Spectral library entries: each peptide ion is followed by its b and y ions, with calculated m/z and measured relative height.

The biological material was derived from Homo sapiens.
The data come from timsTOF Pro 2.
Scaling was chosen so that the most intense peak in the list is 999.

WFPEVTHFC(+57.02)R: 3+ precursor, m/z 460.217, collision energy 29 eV
334.155 (352) (b_2)
335.150 (282) (y_2)
410.200 (526) (y_6^2+)
449.216 (104) (b_7^2+)
474.721 (362) (y_7^2+)
482.218 (335) (y_3)
523.248 (375) (y_8^2+)
619.277 (500) (y_4)
720.325 (999) (y_5)
819.393 (513) (y_6)
948.436 (550) (y_7)
1045.488 (30) (y_8)

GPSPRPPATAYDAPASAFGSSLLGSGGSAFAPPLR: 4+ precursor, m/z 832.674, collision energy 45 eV
241.658 (830) (y_4^2+)
385.256 (454) (y_3)
431.233 (578) (b_9^2+)
458.256 (344) (y_9^2+)
482.309 (999) (y_4)
495.267 (467) (b_5)
553.346 (493) (y_5)
558.793 (58) (y_12^2+)
605.796 (422) (b_12^2+)
641.315 (863) (b_13^2+)
689.373 (370) (b_7)
689.841 (850) (b_14^2+)
700.414 (818) (y_6)
715.394 (454) (y_15^2+)
725.360 (460) (b_15^2+)
760.410 (285) (b_8)
768.876 (590) (b_16^2+)
771.451 (422) (y_7)
804.394 (402) (b_17^2+)
858.483 (376) (y_8)
861.458 (214) (b_9)
877.928 (655) (b_18^2+)
915.505 (279) (y_9)
932.495 (467) (b_10)
972.526 (785) (y_10)
993.471 (675) (b_21^2+)
1024.034 (791) (y_22^2+)
1050.013 (578) (b_22^2+)
1059.553 (169) (y_23^2+)
1059.558 (435) (y_11)
1095.558 (208) (b_11)
1116.580 (441) (y_12)
1135.066 (688) (b_24^2+)
1178.582 (363) (b_25^2+)
1210.585 (532) (b_12)
1229.664 (409) (y_13)
1279.120 (448) (b_28^2+)
1281.622 (467) (b_13)
1449.712 (169) (b_15)
1573.833 (285) (y_17)

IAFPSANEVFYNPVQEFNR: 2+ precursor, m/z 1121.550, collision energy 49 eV
429.250 (461) (b_4)
436.230 (573) (y_3)
516.282 (438) (b_5)
565.273 (242) (y_4)
587.319 (538) (b_6)
693.331 (603) (y_5)
792.400 (372) (y_6)
830.404 (715) (b_8)
889.453 (999) (y_7)
929.473 (567) (b_9)
1003.496 (207) (y_8)
1076.541 (526) (b_10)
1166.559 (242) (y_9)
1239.604 (449) (b_11)
1313.627 (556) (y_10)
1353.647 (307) (b_12)
1412.696 (284) (y_11)

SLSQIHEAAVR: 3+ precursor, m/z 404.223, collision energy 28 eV
416.262 (529) (y_4)
505.773 (999) (y_9^2+)
529.298 (168) (b_5)
545.304 (865) (y_5)
666.357 (554) (b_6)
682.363 (185) (y_6)
795.447 (151) (y_7)

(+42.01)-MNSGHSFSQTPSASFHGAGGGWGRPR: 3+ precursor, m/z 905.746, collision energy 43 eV
457.241 (766) (y_9^2+)
485.294 (330) (y_4)
569.214 (999) (b_5)
656.246 (495) (b_6)
731.307 (378) (b_14^2+)
798.893 (854) (y_16^2+)
849.416 (359) (y_17^2+)
937.400 (310) (b_18^2+)
956.962 (562) (y_19^2+)
994.421 (87) (b_20^2+)
1030.496 (815) (y_20^2+)
1074.012 (834) (y_21^2+)
1107.556 (601) (y_11)
1119.452 (359) (b_10)
1142.541 (572) (y_22^2+)
1214.568 (834) (y_24^2+)
1461.606 (87) (b_14)

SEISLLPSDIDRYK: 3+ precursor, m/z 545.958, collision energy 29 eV
217.082 (668) (b_2)
330.166 (581) (b_3)
417.198 (392) (b_4)
466.277 (510) (y_3)
497.254 (719) (y_8^2+)
530.282 (224) (b_5)
553.796 (433) (y_9^2+)
581.304 (515) (y_4)
643.366 (392) (b_6)
653.854 (622) (y_11^2+)
694.388 (240) (y_5)
710.396 (861) (y_12^2+)
774.917 (500) (y_13^2+)
809.415 (311) (y_6)
896.447 (652) (y_7)
993.500 (999) (y_8)
1106.584 (280) (y_9)
1219.668 (127) (y_10)

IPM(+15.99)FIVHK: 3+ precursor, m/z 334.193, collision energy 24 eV
211.144 (372) (b_2)
284.172 (917) (y_2)
358.180 (581) (b_3)
383.240 (999) (y_3)
496.324 (590) (y_4)
643.393 (400) (y_5)
790.428 (454) (y_6)